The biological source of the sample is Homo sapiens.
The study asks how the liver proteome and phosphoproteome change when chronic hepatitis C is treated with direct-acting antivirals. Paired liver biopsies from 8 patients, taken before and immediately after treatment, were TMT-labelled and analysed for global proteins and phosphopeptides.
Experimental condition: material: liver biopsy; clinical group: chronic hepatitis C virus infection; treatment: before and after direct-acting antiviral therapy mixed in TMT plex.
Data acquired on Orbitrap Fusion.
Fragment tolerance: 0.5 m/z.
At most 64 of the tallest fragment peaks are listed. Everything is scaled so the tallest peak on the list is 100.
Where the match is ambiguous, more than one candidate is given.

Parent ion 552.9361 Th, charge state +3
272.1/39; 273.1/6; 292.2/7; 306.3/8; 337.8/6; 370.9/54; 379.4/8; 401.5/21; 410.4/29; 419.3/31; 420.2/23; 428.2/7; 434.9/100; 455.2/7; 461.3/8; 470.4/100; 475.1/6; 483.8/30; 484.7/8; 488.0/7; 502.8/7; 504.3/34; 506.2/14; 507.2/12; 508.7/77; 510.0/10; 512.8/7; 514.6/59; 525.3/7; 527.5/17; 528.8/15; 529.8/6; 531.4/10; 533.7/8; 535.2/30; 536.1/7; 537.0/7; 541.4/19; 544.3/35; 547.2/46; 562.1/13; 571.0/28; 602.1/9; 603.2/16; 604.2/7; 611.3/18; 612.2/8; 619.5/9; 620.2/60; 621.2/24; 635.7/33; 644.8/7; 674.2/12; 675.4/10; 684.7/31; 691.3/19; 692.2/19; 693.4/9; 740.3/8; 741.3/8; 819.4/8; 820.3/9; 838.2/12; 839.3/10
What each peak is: 272.1 = y2; 419.3 = y3; 506.2 = y4; 620.2 = y5; 819.4 = y7; 410.4 = y7^2; 531.4 = y9^2; 838.2 = b5; 483.8 = b6^2; 603.2 = y5-17; 740.3 = b5-98; 820.3 = b5-18; 434.9 = b6-98^2; 470.4 = b7-98^2; 527.5 = b8-98^2; 571.0 = b9-98^2; 691.3 = y6 or b4-18; 547.2 = precursor-18^3; 604.2 = y5-17 13C; 621.2 = y5 13C
Rank 1: [TMT6plex]-QAS[Phospho]LEQANSFPR [99%]
Chemical formula: C65[13C]4H111N19[15N]O25P; Theoretical neutral mass: 1655.7871 Da; Bonds covered: 7 of 11; Protein: Myc target protein 1 (MYCT1, Q8N699); Location: 147-158; Protein's organism: Homo sapiens